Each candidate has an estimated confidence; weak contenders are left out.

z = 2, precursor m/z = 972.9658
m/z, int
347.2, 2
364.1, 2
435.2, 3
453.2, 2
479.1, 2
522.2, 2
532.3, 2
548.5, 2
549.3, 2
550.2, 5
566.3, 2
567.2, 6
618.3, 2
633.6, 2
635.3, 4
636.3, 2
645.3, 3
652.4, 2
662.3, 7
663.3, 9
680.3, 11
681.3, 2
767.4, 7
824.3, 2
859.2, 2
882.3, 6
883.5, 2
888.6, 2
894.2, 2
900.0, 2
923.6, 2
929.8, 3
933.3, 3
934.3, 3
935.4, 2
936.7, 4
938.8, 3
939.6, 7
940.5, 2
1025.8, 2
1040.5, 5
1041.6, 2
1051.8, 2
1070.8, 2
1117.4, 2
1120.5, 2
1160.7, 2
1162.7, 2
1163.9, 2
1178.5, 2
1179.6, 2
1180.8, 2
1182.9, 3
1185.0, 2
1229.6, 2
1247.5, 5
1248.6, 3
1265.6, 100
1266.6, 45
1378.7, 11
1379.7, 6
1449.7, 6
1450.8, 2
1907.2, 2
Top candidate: NSFFALPQTGN(+0.98)SIFSGEK, probability 0.45
Measured neutral mass: 1943.917 Da
Annotated peaks:
b6-NH3 or y6-NH3 663.3
b6 or y6 680.3
y7 767.4
y8 882.3
y8 isotope 883.5
y10 1040.5
y10 isotope 1041.6
b11 1178.5
y12 1265.6
y12 isotope 1266.6
y13 1378.7
y13 isotope 1379.7
y14 1449.7
y14 isotope 1450.8

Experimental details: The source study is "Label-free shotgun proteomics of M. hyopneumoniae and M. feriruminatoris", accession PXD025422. Species in the dataset: Mesomycoplasma hyopneumoniae 232 and Mycoplasma feriruminatoris. Recorded for this sample: strain: 232; material: cells; medium: Hayflick medium without glucose with 0.5% sodium pyruvate; time: 48 h growth. Protein digestion was performed with trypsin. How were the spectra acquired? On LTQ Orbitrap Velos, using CID. Fragment tolerance: 0.5 m/z.